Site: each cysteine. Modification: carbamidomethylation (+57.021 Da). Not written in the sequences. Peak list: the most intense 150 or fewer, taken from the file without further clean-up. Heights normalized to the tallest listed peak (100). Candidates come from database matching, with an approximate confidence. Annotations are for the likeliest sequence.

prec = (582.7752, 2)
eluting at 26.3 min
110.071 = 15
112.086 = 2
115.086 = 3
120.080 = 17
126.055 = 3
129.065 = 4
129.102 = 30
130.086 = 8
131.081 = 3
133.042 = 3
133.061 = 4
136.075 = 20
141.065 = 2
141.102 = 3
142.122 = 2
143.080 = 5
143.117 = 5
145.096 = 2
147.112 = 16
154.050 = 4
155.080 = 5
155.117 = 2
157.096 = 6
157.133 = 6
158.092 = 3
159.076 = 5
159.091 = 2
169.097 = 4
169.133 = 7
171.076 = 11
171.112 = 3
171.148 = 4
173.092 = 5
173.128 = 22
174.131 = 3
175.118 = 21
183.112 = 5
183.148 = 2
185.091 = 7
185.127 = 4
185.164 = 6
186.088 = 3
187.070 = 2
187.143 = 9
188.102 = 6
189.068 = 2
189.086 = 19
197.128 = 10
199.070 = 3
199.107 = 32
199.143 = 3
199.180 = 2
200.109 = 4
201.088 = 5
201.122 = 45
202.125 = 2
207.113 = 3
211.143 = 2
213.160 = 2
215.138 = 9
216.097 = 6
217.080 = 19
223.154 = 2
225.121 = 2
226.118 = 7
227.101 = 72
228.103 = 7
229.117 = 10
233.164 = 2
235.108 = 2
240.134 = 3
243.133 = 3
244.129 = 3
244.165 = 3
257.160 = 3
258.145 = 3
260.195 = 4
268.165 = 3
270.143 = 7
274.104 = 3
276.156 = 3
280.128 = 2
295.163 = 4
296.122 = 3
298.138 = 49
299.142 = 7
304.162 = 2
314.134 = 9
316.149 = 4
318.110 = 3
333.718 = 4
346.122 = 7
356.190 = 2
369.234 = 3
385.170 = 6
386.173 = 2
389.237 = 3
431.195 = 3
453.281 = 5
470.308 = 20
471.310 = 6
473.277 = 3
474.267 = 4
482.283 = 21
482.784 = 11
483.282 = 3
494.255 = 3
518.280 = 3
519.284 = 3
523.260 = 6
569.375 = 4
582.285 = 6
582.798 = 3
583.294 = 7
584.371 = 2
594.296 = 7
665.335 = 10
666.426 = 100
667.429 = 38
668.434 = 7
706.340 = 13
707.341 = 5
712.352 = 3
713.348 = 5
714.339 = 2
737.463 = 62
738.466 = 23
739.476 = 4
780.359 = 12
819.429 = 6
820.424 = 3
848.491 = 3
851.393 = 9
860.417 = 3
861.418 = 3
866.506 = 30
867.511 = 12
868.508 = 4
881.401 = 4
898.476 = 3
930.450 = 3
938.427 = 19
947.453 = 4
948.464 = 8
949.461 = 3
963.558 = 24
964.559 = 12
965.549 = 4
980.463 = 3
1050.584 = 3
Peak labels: 147.11 = y1 +K, 276.16 = y2 +E, 389.24 = y3 +L, 518.28 = y4 +E, 706.34 = y6 +GM, 819.43 = y7 +I, 948.46 = y8 +E, 217.08 = b2 +SE, 346.12 = b3 +E, 129.10 = y1-18, 130.09 = y1-17, 258.15 = y2-18, 930.45 = y8-18, 199.07 = b2-18, 189.09 = a2, 707.34 = y6 13C, 949.46 = y8 13C
First choice: SEEIGMELEK (favoured, 80%)
Observed mass: 1163.536 Da

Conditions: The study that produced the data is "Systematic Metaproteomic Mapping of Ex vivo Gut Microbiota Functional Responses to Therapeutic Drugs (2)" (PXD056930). The sample: organism: human gut metagenome; material: feces (ex vivo cultured gut microbiota). Digestion of the proteins employed trypsin. Setup: Orbitrap Exploris 480, HCD.